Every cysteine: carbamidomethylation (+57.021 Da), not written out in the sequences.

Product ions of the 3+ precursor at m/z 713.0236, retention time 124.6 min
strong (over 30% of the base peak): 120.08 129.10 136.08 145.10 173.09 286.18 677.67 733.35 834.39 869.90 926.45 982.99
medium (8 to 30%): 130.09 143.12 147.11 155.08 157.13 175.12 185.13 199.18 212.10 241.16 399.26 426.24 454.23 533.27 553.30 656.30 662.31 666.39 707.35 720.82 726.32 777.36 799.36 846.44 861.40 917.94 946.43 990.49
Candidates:
- TALLANLEGNQGSLAETQER with a sodium ion in place of a proton (+21.982 Da) (unlocalised): 90%
Precursor neutral mass: 2136.049 Da
Ions assigned: y_1 (175.12), y_4 (533.27), y_5 (662.31), y_6 (733.35), y_7 (846.44), y_9 (990.49), y_13^2 (720.82), y_14^2 (777.36), y_15^2 (834.39), y_16^2 (869.90), y_17^2 (926.45), y_18^2 (982.99), b_2 (173.09), b_3 (286.18), b_4 (399.26), y_16-NH3^2 (861.40), y_17-NH3^2 (917.94), b_2-H2O (155.08), a_2 (145.10), precursor-NH3^3 (707.35), int. AL-CO (157.13), int. AL (185.13)

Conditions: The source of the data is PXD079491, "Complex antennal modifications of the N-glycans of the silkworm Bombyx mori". This one is from Bombyx mori. Proteins were proteolysed with trypsin. The fragmentation method was HCD, and the measurements were made on Q Exactive HF.